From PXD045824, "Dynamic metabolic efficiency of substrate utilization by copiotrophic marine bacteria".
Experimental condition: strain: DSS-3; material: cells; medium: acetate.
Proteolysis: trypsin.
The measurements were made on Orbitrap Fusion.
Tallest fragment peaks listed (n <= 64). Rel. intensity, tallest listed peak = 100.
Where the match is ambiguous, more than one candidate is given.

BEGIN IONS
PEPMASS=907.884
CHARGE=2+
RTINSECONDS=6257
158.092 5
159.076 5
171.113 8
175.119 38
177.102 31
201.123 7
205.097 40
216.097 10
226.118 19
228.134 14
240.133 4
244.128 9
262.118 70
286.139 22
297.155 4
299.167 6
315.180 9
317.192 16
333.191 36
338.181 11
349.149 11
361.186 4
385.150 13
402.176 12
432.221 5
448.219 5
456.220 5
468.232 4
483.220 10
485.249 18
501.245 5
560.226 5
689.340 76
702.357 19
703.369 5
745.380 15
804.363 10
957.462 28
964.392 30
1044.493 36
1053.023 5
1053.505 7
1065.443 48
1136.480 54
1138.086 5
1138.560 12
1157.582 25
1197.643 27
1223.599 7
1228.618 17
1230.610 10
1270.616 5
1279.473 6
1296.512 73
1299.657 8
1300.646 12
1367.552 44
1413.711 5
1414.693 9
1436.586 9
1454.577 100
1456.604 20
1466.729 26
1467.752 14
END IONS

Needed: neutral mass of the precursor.
With 1.00728 as the proton mass, (m/z − 1.00728) × 2 = 1813.753 Da.

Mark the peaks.
175.12 y1 +R; 338.18 y2 +Y; 485.25 y3 +F; 689.34 y5 +GF; 804.36 y6 +D; 964.39 y7 +C[+57.0215]; 1065.44 y8 +T; 1136.48 y9 +A; 1296.51 y10 +C[+57.0215]; 1367.55 y11 +A; 1454.58 y12 +S; 205.10 b2 +GF; 262.12 b3 +G; 361.19 b4 +V; 448.22 b5 +S; 158.09 y1-17; 560.23 y9-17^2; 1279.47 y10-17; 501.25 b6-18; 177.10 a2; 333.19 a4; 159.08 SA internal; 226.12 GVS-18 internal; 244.13 GVS internal

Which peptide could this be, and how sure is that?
{"GFGVSAC[+57.0215]ATC[+57.0215]DGFFYR": "99%"}
Probably co-isolated: LGDLNAALSPDALEDAAR (2+, m/z 906.46): 171.11 b2; 286.14 b3; 317.19 y3; 432.22 y4; 745.38 y7; 957.46 y9; 1044.49 y10; 1157.58 y11; 1228.62 y12; 1299.66 y13